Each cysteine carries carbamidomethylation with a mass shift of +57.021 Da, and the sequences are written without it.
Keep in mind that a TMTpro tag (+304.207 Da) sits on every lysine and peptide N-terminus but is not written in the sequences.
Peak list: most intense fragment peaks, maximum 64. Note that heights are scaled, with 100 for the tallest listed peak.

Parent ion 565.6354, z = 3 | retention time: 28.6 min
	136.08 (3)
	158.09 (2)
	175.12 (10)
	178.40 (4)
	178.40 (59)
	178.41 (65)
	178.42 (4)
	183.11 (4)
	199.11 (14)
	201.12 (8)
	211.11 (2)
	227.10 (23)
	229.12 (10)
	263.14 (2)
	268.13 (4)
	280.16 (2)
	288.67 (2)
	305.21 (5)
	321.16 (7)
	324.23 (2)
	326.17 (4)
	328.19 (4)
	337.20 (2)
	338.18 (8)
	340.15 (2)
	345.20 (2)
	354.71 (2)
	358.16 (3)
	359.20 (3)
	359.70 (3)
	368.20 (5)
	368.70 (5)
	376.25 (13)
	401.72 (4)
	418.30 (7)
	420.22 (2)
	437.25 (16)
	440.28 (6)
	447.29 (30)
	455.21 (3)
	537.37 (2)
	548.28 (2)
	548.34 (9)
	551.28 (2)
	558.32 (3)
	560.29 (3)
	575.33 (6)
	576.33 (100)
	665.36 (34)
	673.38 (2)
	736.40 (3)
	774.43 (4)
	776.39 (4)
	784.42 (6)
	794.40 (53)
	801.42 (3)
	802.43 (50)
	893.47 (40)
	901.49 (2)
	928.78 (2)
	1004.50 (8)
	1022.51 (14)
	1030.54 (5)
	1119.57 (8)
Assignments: [(136.08, "imm Y"), (158.09, "y1-NH3"), (175.12, "y1"), (199.11, "internal EP-CO"), (201.12, "internal EV-CO"), (211.11, "internal EV-H2O"), (227.10, "internal EP"), (229.12, "internal EV"), (263.14, "internal VY"), (305.21, "tag ion"), (321.16, "y2-NH3"), (326.17, "internal PEV"), (328.19, "internal VEV"), (338.18, "y2"), (340.15, "internal EVE-H2O"), (358.16, "internal EVE"), (376.25, "b1"), (420.22, "y3-NH3"), (437.25, "y3"), (447.29, "b2"), (455.21, "internal EPEV"), (548.28, "y4-H2O"), (548.34, "a3"), (551.28, "y9-H2O²⁺"), (558.32, "b3-H2O"), (560.29, "y9²⁺"), (576.33, "b3"), (665.36, "y5"), (673.38, "b4"), (774.43, "a5"), (776.39, "y6-H2O"), (784.42, "b5-H2O"), (794.40, "y6"), (802.43, "b5"), (893.47, "y7"), (901.49, "b6"), (1004.50, "y8-H2O"), (1022.51, "y8"), (1030.54, "b7"), (1119.57, "y9")]
Peptide candidates:
1. AAEPEVEVEVYR (very high)
PTMs: only the fixed ones | Monoisotopic mass: 1693.8848 Da | Precursor mass error: -0.2 ppm | Share of listed intensity explained: 72% | Protein's organism: Homo sapiens | Precursor neutral mass: 1693.884 Da | Order not fixed by the main ion series: V8-E9

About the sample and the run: The biological source of the sample is Homo sapiens. The sample: strain: HCT116; material: cell lysate; extract: soluble fraction after 48-58 °C heat gradient; multiplexed treatments: water control, O-acetyl-ADP-ribose, ADP-ribose, nicotinamide, NAD, AMP (1 mM each). The peptides come from proteins digested with trypsin. The fragmentation method was HCD, and the measurements were made on Orbitrap Fusion Lumos.